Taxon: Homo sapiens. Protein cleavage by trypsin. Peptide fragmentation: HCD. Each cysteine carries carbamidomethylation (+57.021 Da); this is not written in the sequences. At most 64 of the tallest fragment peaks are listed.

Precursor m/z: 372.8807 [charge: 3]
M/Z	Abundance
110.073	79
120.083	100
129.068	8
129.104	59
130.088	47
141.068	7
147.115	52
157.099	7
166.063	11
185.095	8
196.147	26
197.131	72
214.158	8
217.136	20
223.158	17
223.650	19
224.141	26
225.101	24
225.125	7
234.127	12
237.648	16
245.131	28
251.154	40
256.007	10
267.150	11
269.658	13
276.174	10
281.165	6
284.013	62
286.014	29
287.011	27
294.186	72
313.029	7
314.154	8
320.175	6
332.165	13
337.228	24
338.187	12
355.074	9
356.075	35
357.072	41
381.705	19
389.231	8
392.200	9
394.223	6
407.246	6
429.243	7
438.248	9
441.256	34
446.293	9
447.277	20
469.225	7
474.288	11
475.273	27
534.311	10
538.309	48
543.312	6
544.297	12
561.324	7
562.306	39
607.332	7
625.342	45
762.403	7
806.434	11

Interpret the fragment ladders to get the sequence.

The precursor, m/z 372.8807 with charge state 3+, has neutral mass 1115.620 Da.

Reading from the C-terminal end, the y series starts at water plus a proton (19.018):
y1 147.115: +128.097 = K
y2 294.186: +147.071 = F
y3 441.256: +147.070 = F
y4 538.309: +97.053 = P
y5 625.342: +87.033 = S
y6 762.403: +137.061 = H
Last y ion to whole peptide (MH+): 354.22 = a gap, not read here

Result: [354.22 Da]HSPFFK, incomplete where a mass is shown.

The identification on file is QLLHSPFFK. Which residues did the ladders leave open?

- QLL: calculated 354.227, observed 354.22
Peptide mass: 1115.613 Da (calculated).

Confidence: almost certain, 99%
Assignments: [(147.12, "y_1 +K"), (294.19, "y_2 +F"), (441.26, "y_3 +F"), (538.31, "y_4 +P"), (269.66, "y_4^2"), (625.34, "y_5 +S"), (762.40, "y_6 +H"), (381.71, "y_6^2"), (438.25, "y_7^2 +L"), (129.10, "y_1-H2O"), (130.09, "y_1-NH3"), (276.17, "y_2-H2O"), (607.33, "y_5-H2O"), (429.24, "y_7-H2O^2"), (224.14, "b_2-H2O"), (225.13, "b_2-NH3"), (337.23, "b_3-H2O"), (474.29, "b_4-H2O"), (475.27, "b_4-NH3"), (237.65, "b_4-H2O^2"), (561.32, "b_5-H2O"), (562.31, "b_5-NH3"), (281.17, "b_5-H2O^2"), (806.43, "b_7-NH3"), (214.16, "a_2"), (157.10, "internal-SP-CO"), (185.10, "internal-SP"), (217.14, "internal-PF-CO"), (223.16, "internal-LH-CO"), (225.10, "internal-HS"), (245.13, "internal-PF"), (251.15, "internal-LH"), (314.15, "internal-SPF-H2O"), (320.18, "internal-LHS-H2O"), (332.17, "internal-SPF"), (338.19, "internal-LHS"), (392.20, "internal-PFF"), (469.23, "internal-HSPF"), (110.07, "imm H"), (120.08, "imm F")]